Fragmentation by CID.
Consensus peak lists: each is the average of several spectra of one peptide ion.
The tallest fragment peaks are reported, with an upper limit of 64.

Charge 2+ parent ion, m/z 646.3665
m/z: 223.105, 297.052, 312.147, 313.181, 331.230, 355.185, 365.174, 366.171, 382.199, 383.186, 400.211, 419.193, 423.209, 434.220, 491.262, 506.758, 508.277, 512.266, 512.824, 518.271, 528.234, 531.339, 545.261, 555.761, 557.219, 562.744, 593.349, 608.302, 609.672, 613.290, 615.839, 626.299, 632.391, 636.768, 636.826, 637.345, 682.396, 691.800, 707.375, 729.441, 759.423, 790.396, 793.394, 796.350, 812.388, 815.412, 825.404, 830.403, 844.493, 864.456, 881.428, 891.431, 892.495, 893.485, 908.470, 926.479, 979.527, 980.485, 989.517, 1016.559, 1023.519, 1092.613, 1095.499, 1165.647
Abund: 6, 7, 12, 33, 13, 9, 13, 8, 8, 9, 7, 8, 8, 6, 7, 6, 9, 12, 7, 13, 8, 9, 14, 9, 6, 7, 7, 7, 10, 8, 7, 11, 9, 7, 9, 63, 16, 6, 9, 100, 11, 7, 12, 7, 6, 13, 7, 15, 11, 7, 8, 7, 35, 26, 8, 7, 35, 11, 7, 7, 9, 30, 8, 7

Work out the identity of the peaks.
b3 at 313.181; y3 at 331.230; b4-18 at 382.199; b4-17 at 383.186; b4 at 400.211; y5 at 531.339; b5-18 at 545.261; y6 at 632.391; precursor-18(2+) at 637.345; y7 at 729.441; y8 at 892.495; y8+i at 893.485; y9 at 979.527; y10 at 1092.613

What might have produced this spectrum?
QALSYPTSLIAK (prob. 0.99)